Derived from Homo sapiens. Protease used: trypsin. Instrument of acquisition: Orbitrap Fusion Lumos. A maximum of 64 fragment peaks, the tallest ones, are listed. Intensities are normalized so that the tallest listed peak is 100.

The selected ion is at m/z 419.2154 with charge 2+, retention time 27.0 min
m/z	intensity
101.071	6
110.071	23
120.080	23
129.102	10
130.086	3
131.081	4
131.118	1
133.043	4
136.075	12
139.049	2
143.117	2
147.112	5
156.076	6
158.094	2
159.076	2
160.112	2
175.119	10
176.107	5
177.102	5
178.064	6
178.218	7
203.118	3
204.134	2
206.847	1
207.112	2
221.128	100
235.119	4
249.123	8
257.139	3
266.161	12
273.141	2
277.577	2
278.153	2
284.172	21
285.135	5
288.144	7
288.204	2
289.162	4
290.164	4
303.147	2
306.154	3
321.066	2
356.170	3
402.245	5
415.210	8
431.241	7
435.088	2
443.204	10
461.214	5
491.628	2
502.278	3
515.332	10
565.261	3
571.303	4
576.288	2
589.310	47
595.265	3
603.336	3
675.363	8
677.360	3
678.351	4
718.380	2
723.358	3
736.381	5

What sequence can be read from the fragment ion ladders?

For the precursor at m/z 419.2154 in charge state 2+, the neutral mass is 836.416 Da.

y ladder as read from the C-terminus, with water plus a proton (19.018) as the base:
y1 147.112: +128.094 = K
y2 284.172: +137.060 = H
y3 431.241: +147.069 = F
y4 502.278: +71.037 = A
y5 589.310: +87.032 = S
y6 736.381: +147.071 = F
Spacing between the final y ion and MH+: 101.04 = T

Assigned peptide TFSAFHK, theoretical mass 836.418 Da.

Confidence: firm
Peak annotations: 147.112 -> y1 | 284.172 -> y2 | 431.241 -> y3 | 502.278 -> y4 | 589.310 -> y5 | 736.381 -> y6 | 249.123 -> b2 | 129.102 -> y1-H2O | 130.086 -> y1-NH3 | 266.161 -> y2-H2O | 571.303 -> y5-H2O | 221.128 -> a2 | 131.081 -> int(SA-CO) | 159.076 -> int(SA) | 257.139 -> int(FH-CO) | 285.135 -> int(FH) | 356.170 -> int(AFH) | 443.204 -> int(SAFH) | 110.071 -> immonium H | 120.080 -> immonium F